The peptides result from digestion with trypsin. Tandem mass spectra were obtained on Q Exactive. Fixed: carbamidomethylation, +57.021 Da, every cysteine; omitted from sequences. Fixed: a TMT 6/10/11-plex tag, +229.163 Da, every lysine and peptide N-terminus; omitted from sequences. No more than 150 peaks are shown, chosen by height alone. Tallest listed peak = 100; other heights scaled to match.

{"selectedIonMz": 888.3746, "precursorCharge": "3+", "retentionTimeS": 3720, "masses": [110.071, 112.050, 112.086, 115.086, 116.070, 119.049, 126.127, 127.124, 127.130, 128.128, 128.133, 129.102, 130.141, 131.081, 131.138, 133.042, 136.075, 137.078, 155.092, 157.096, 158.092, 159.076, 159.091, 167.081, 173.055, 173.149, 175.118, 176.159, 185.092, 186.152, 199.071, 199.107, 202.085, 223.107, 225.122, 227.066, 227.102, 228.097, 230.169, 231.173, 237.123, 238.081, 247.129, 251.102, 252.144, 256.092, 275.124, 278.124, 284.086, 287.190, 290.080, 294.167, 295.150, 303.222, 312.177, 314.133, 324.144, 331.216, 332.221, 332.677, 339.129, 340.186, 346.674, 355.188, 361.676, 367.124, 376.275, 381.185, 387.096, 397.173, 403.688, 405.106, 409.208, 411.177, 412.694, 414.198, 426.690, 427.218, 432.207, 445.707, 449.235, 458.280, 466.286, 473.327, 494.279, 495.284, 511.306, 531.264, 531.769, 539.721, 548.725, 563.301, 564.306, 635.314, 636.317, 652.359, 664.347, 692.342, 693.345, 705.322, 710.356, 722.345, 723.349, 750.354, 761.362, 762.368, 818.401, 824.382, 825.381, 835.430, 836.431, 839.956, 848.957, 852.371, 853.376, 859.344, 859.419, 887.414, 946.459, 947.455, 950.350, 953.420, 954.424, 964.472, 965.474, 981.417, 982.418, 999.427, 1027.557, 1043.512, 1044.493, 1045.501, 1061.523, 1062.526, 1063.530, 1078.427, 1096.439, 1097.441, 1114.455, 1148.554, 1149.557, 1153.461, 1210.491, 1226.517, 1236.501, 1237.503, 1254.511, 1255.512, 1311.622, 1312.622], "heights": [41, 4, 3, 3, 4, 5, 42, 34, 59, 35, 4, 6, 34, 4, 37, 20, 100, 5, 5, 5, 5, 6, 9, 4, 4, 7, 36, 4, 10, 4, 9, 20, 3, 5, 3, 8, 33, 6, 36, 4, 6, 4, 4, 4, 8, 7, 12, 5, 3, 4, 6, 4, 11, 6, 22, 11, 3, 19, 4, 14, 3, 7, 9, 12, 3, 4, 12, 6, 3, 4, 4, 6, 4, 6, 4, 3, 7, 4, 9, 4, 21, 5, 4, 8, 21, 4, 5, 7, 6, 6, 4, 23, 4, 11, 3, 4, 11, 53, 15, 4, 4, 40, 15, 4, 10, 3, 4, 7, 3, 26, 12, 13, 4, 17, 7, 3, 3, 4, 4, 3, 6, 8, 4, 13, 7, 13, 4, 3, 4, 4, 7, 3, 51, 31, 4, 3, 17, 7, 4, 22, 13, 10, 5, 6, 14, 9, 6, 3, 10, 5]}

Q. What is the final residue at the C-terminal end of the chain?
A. Residue: arginine (R).

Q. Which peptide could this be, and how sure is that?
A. TYS[Phospho]ECEDGTYSPEISWHHR [0.99]

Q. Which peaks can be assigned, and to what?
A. 175.12 [y1+]; 312.18 [y2+]; 449.24 [y3+]; 225.12 [y3++]; 635.31 [y4+]; 722.35 [y5+]; 361.68 [y5++]; 835.43 [y6+]; 964.47 [y7+]; 1061.52 [y8+]; 531.26 [y8++]; 1148.55 [y9+]; 1311.62 [y10+]; 331.22 [b1+]; 494.28 [b2+]; 950.35 [b5+]; 158.09 [y1-NH3+]; 294.17 [y2-H2O+]; 295.15 [y2-NH3+]; 432.21 [y3-NH3+]; 705.32 [y5-NH3+]; 818.40 [y6-NH3+]; 946.46 [y7-H2O+]; 1043.51 [y8-H2O+]; 1044.49 [y8-NH3+]; 563.30 [b3-H3PO4+]; 692.34 [b4-H3PO4+]; 852.37 [b5-H3PO4+]; 981.42 [b6-H3PO4+]; 1096.44 [b7-H3PO4+]; 1153.46 [b8-H3PO4+]; 1254.51 [b9-H3PO4+]; 303.22 [a1+]; 466.29 [a2+]; 131.08 [int. GT-CO]; 157.10 [int. SP-CO]; 159.08 [int. GT]; 167.08 [int. SP-H2O]; 173.06 [int. DG]; 185.09 [int. SP]; 199.11 [int. PE-CO]; 223.11 [int. YS-CO]; 227.10 [int. PE]; 247.13 [int. HH-CO]; 251.10 [int. YS]; 275.12 [int. HH]; 290.08 [int. EC]; 314.13 [int. SPE]; 324.14 [int. WH]; 340.19 [int. PEI]; 387.10 [int. CED-H2O]; 405.11 [int. CED]; 411.18 [int. SWH]; 427.22 [int. SPEI]; 750.35 [int. PEISWH]; 110.07 [Imm-H]; 112.09 [Imm-R-NH3]; 133.04 [Imm-C(cam)]; 136.08 [Imm-Y]; 159.09 [Imm-W]; 230.17 [tag ion]; 126.13 [reporter ion]; 127.12 [reporter ion]; 127.13 [reporter ion]; 128.13 [reporter ion]; 128.13 [reporter ion]; 130.14 [reporter ion]; 131.14 [reporter ion]; 137.08 [Imm-Y iso1]; 231.17 [tag ion iso1]; 332.22 [b1+ iso1]; 495.28 [b2+ iso1]; 531.77 [y8++ iso1]; 564.31 [b3-H3PO4+ iso1]; 636.32 [y4+ iso1]; 693.35 [b4-H3PO4+ iso1]; 723.35 [y5+ iso1]; 836.43 [y6+ iso1]; 853.38 [b5-H3PO4+ iso1]; 947.46 [y7-H2O+ iso1]; 965.47 [y7+ iso1]; 982.42 [b6-H3PO4+ iso1]; 1045.50 [y8-NH3+ iso1]; 1062.53 [y8+ iso1]; 1063.53 [y8+ iso2]; 1097.44 [b7-H3PO4+ iso1]; 1149.56 [y9+ iso1]; 1255.51 [b9-H3PO4+ iso1]; 1312.62 [y10+ iso1]

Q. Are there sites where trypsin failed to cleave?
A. None.